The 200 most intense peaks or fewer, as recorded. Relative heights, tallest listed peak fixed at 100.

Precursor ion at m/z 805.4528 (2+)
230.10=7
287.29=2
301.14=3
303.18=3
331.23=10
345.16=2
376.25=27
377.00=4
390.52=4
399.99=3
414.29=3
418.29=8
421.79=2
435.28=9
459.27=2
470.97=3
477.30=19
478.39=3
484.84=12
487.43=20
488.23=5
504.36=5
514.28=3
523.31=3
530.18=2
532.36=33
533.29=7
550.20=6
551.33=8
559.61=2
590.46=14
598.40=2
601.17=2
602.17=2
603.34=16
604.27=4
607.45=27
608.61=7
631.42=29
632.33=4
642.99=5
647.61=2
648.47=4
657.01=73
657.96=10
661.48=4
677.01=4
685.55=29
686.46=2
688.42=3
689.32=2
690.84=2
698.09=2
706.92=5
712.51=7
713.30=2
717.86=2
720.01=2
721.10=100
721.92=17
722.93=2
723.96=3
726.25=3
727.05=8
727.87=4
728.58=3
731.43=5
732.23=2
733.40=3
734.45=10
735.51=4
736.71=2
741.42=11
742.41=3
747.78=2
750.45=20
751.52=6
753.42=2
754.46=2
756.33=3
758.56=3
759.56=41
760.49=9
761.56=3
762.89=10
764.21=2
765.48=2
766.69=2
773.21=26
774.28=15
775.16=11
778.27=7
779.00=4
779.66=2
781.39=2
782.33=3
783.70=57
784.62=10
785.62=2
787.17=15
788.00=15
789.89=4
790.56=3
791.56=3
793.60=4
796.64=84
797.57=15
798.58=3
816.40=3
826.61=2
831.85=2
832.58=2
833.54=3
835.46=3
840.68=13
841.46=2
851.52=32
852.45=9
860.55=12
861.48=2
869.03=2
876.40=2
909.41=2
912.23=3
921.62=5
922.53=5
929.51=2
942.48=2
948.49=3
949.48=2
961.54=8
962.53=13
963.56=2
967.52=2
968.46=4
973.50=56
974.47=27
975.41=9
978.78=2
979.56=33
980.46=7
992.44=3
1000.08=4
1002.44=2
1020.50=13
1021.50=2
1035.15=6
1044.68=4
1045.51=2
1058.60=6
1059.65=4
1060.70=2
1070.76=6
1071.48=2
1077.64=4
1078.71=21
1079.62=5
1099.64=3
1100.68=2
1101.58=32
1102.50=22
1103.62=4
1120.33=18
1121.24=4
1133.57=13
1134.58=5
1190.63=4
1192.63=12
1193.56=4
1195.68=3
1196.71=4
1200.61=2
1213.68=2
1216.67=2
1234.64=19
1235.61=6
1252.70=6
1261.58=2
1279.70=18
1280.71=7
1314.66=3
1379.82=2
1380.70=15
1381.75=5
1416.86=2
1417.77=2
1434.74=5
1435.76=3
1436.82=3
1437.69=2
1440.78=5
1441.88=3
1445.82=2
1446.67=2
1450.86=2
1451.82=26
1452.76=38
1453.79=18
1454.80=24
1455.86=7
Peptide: (+229.16)-TSNVQTC(+57.02)LTK(+229.16) (confident)
Modified residues: a TMT 6/10/11-plex tag on the N-terminus, carbamidomethylation on C7 and a TMT 6/10/11-plex tag on K10 | Theoretical neutral mass: 1608.8911 Da | Protein: Little elongation complex subunit 1 (ICE1, Q9Y2F5) | Residues: 259-268
Explained peaks:
303.18  a1
331.23  b1
376.25  y1
418.29  b2
477.30  y2
478.39  y2 13C
504.36  a3
514.28  b3-H2O
532.36  b3
533.29  b3 13C
590.46  y3
603.34  a4
631.42  b4
632.33  b4 13C
733.40  y4-NH3
741.42  b5-H2O
750.45  y4
751.52  y4 13C
759.56  b5
760.49  b5 13C
796.64  precursor-H2O++
833.54  y5-H2O
851.52  y5
852.45  y5 13C
860.55  b6
861.48  b6 13C
961.54  y6-H2O
962.53  y6-NH3
963.56  y6-NH3 13C
979.56  y6
980.46  y6 13C
1020.50  b7
1021.50  b7 13C
1078.71  y7
1079.62  y7 13C
1133.57  b8
1134.58  b8 13C
1192.63  y8
1193.56  y8 13C
1216.67  b9-H2O
1234.64  b9
1235.61  b9 13C
1279.70  y9
1280.71  y9 13C

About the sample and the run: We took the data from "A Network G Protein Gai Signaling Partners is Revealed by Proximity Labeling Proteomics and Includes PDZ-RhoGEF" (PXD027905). Derived from Homo sapiens. Protease: trypsin. Spectra were recorded on Orbitrap Fusion using CID fragmentation. Fragment m/z values are accurate only to about 0.5.